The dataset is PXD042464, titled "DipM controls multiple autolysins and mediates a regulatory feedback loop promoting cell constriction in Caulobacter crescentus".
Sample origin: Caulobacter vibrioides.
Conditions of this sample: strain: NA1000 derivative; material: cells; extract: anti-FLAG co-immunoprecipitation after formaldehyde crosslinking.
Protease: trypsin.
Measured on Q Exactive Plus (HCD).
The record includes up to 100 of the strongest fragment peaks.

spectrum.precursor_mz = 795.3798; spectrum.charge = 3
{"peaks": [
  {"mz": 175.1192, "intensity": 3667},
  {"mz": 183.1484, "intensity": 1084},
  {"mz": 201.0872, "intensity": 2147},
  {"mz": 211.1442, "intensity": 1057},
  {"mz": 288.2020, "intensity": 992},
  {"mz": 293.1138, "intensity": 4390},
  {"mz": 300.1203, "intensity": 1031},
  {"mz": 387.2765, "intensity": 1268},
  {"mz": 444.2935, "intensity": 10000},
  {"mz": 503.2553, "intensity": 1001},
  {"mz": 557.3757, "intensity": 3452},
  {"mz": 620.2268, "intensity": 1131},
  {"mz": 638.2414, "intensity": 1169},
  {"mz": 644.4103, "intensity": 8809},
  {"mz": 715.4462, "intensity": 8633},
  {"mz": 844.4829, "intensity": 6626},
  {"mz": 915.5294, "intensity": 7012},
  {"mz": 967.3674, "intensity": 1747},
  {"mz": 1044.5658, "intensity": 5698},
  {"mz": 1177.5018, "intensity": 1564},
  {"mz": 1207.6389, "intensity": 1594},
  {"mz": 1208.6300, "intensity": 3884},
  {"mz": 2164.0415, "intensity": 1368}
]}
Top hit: SSDGGYAAEEPLYEAEASLGVLR, probability 0.99
Elemental formula: C103H158N26O39 | Calculated monoisotopic mass: 2383.1179 Da | Error: -0.2 ppm | Intensity explained: 91% | Bond coverage: 13 of 22 | Species: Caulobacter vibrioides | Order not fixed by the main ion series: S1-A7, A8-E10, P11-L12
Identified fragments: 175.12: y1, 183.15: internal PL-CO, 201.09: internal AE, 211.14: internal PL, 288.20: y2, 293.11: internal YE, 387.28: y3, 444.29: y4, 557.38: y5, 620.23: b7-H2O, 638.24: b7, 644.41: y6, 715.45: y7, 844.48: y8, 915.53: y9, 967.37: b10, 1044.57: y10, 1177.50: b12, 1207.64: y11